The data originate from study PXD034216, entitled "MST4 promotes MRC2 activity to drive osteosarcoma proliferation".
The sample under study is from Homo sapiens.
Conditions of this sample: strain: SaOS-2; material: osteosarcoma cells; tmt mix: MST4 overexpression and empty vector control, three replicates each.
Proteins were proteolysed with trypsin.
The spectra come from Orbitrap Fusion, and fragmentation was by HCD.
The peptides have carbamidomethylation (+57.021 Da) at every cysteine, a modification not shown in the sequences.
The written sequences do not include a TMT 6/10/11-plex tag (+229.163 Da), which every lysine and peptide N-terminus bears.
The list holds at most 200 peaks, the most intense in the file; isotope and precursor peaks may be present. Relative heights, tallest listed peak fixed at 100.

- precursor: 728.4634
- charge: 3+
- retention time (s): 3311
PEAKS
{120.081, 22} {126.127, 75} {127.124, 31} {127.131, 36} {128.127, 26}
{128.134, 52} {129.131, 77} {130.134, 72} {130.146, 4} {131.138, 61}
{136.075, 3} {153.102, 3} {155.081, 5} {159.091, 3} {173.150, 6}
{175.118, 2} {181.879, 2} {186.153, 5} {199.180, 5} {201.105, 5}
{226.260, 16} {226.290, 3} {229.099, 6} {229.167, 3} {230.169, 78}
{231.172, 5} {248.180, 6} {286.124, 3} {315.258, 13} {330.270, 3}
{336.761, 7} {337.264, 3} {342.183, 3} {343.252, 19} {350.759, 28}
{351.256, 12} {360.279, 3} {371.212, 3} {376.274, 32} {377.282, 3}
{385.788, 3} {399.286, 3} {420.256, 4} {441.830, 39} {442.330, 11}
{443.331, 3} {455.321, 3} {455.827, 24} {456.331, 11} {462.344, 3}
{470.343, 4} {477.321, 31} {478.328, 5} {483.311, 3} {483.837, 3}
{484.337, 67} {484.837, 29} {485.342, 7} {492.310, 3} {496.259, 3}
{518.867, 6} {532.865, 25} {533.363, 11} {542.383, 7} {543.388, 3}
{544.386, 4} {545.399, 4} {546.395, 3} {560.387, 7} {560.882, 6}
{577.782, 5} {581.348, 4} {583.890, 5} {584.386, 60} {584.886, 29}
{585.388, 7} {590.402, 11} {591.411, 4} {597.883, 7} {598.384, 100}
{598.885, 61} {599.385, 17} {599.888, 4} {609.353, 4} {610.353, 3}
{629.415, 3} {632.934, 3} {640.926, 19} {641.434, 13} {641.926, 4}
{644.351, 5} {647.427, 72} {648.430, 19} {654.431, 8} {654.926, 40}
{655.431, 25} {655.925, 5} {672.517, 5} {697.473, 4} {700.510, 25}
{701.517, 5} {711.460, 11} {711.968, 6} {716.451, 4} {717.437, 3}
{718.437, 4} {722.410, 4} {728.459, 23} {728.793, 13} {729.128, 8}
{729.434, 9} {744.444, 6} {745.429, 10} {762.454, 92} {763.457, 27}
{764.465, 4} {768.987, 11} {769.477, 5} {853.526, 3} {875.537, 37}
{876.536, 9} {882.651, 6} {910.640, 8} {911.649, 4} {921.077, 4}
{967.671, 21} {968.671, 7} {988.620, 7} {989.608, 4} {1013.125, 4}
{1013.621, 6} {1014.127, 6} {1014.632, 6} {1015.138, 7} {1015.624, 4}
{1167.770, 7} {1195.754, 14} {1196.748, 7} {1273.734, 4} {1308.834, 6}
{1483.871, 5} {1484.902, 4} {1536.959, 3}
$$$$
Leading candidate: IKPLGPMLLN(+0.98)GLTK
ID confidence: 99%
Could also be: -
Calculated monoisotopic mass: 2182.3732 Da
Backbone bonds with an ion: 13 of 13
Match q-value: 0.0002
Protein match: Proteasome adapter and scaffold protein ECM29 (ECPAS, Q5VYK3)
Residues: 391-404
Taxon: Homo sapiens
Observed mass: 2182.368 Da
Residues the ladder does not order: none
Annotation: 598.384 (b7^2+), 762.454 (y5), 230.169 (whole tag), 129.131 (reporter), 126.127 (reporter), 647.427 (y4), 130.134 (reporter), 484.337 (b5^2+), 131.138 (reporter), 598.885 (b7^2+ 13C), 128.134 (reporter), 654.926 (b8^2+), 875.537 (y6), 127.131 (reporter), 376.274 (y1), 127.124 (reporter), 477.321 (y2), 484.837 (b5^2+ 13C), 350.759 (b2^2+), 763.457 (y5 13C), 128.127 (reporter), 532.865 (b6^2+), 700.510 (b2), 655.431 (b8^2+ 13C), 455.827 (b4^2+), 728.459 (parent^3+), 967.671 (b5), 648.430 (y4 13C), 343.252 (b1), 599.385 (b7^2+ 13C2), 1195.754 (b7), 728.793 (parent^3+ 13C), 315.258 (a1), 456.331 (b4^2+ 13C), 711.460 (b9^2+), 533.363 (b6^2+ 13C), 590.402 (y3), 768.987 (b10^2+), 745.429 (y5-17), 876.536 (y6 13C), 910.640 (b4), 729.128 (parent^3+ 13C2), 988.620 (y7), 1167.770 (a7), 968.671 (b5 13C), 1196.748 (b7 13C), 485.342 (b5^2+ 13C2), 882.651 (a4), 711.968 (b9^2+ 13C), 1308.834 (b8), 229.099 (int(PM)), 744.444 (y5-18), 478.328 (y2 13C), 701.517 (b2 13C), 672.517 (a2), 1483.871 (y12), 155.081 (int(GP)), 231.172 (whole tag 13C), 201.105 (int(PM-28)), 130.146 (reporter), 599.888 (b7^2+ 13C3), 921.077 (y13^2+), 911.649 (b4 13C), 764.465 (y5 13C2), 1273.734 (y10), 629.415 (y4-18), 1536.959 (b10), 399.286 (b3^2+), 342.183 (int(PML)), 496.259 (int(PLGPM))